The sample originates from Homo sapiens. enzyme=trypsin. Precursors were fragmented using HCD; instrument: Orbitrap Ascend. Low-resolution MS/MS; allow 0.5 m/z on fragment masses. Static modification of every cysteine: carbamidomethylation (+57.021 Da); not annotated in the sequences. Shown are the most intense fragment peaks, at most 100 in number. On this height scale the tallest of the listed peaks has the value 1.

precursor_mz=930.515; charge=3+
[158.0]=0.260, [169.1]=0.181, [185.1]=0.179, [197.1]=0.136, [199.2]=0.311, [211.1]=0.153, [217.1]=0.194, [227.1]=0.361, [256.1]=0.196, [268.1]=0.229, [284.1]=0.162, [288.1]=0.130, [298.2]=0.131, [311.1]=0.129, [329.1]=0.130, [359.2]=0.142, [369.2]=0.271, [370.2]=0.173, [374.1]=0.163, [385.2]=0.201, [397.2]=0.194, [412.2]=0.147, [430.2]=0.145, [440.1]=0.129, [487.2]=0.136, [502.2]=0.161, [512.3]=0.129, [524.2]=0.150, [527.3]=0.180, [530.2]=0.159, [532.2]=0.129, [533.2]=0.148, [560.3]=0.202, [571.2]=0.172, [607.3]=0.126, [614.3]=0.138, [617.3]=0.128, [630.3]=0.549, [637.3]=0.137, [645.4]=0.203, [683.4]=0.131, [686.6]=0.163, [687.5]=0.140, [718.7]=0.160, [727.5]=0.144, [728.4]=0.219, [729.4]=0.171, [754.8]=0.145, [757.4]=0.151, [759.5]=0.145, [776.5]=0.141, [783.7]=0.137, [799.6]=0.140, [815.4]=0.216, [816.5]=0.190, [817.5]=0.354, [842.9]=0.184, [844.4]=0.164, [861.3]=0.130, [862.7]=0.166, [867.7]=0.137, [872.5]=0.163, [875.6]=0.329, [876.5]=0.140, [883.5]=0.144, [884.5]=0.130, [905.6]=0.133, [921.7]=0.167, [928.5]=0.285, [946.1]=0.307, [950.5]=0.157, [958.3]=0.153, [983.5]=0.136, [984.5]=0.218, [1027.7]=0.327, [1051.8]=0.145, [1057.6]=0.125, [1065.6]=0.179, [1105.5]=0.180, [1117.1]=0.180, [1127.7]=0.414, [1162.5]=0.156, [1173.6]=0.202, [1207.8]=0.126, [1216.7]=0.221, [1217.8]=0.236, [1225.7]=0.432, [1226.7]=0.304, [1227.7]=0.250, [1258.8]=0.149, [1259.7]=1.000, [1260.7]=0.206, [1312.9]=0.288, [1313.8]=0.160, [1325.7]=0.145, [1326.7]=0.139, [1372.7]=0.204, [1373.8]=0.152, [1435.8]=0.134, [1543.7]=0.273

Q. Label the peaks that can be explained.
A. 284.1 y2 +EK(+8.01) | 385.2 y3 +T | 728.4 y6 +PFV | 815.4 y7 +S | 928.5 y8 +L | 1065.6 y9 +H | 1162.5 y10 +P | 1259.7 y11 +P | 630.3 y11²⁺ | 1372.7 y12 +L | 872.5 y16²⁺ | 946.1 y17²⁺ +F | 1027.7 y18²⁺ +Y | 1127.7 y20²⁺ +AE | 1225.7 y22²⁺ +PV | 817.5 y22³⁺ | 227.1 b2 +LL | 607.3 b6 | 645.4 b12²⁺ | 614.3 y5-NH3 | 199.2 a2 | 1260.7 y11 M+1 | 1373.8 y12 M+1

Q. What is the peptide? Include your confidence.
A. LLLPVAEYFSGVQLPPHLSPFVTEK(+8.01), probability 99%

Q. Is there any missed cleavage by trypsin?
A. No missed cleavages.

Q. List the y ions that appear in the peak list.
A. y2, y3, y6, y7, y8, y9, y10, y11, y12, y16, y17, y18, y20 and y22.